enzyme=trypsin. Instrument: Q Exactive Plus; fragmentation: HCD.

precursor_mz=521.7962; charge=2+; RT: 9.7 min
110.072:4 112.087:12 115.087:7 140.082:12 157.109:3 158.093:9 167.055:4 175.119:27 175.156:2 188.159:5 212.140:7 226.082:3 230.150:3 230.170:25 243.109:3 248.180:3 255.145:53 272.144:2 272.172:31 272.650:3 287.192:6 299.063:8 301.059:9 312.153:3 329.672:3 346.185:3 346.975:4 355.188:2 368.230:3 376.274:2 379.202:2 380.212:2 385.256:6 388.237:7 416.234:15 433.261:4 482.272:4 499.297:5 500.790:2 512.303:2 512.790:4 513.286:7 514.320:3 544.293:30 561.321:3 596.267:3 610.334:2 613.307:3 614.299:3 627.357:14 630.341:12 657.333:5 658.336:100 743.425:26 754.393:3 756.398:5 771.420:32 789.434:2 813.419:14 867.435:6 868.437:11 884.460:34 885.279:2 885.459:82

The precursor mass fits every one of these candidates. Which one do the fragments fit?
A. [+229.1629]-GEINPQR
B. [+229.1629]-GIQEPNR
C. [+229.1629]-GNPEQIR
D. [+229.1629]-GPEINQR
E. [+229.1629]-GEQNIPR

Option E: [+229.1629]-GEQNIPR.

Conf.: high, 99%
Fragment assignments: 175.12 y1, 272.17 y2, 385.26 y3, 499.30 y4, 627.36 y5, 756.40 y6, 287.19 b1, 416.23 b2, 544.29 b3, 658.34 b4, 771.42 b5, 157.11 y1-H2O, 158.09 y1-NH3, 255.15 y2-NH3, 368.23 y3-NH3, 482.27 y4-NH3, 610.33 y5-NH3, 754.39 b5-NH3, 388.24 a2, 630.34 a4, 743.43 a5, 512.79 precursor-H2O²⁺, 513.29 precursor-NH3²⁺, 243.11 int. QN, 112.09 imm. R-NH3, 230.17 whole tag